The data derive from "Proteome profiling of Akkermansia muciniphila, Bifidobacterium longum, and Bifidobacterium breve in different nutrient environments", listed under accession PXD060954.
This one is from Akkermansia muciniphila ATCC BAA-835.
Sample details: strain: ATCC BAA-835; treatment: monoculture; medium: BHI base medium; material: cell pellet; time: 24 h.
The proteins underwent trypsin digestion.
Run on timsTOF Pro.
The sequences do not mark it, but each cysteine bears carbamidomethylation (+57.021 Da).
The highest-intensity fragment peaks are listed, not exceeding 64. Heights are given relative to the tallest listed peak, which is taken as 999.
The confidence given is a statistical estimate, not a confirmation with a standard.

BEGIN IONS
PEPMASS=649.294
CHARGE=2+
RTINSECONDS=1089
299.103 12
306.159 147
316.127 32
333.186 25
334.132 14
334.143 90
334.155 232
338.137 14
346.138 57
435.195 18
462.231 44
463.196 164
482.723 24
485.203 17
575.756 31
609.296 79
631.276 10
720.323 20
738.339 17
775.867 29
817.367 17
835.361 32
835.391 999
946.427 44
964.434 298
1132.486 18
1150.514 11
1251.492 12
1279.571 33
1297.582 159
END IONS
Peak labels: [(333.19, "y3+ +GTR"), (462.23, "y4+ +E"), (609.30, "y5+ +F"), (738.34, "y6+ +E"), (835.39, "y7+ +P"), (964.43, "y8+ +E"), (482.72, "y8++"), (1150.51, "y9+ +W"), (575.76, "y9++"), (334.16, "b2+ +FW"), (463.20, "b3+ +E"), (720.32, "y6-H2O+"), (946.43, "y8-H2O+"), (306.16, "a2+"), (435.20, "a3+"), (1297.58, "precursor+"), (316.13, "int WE")]
Proposed peptide: FWEPEFEGTR
Confidence: firm
Also possible: none found
Modified residues: none | Elemental formula: C61H80N14O18 | Calculated monoisotopic mass: 1296.5775 Da | Cleavages seen: 7 of 9 | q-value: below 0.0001 | Protein match: NADH:flavin oxidoreductase/NADH oxidase (Amuc_1951, B2UNP8) | Residues: 265-274 | Protein's organism: Akkermansia muciniphila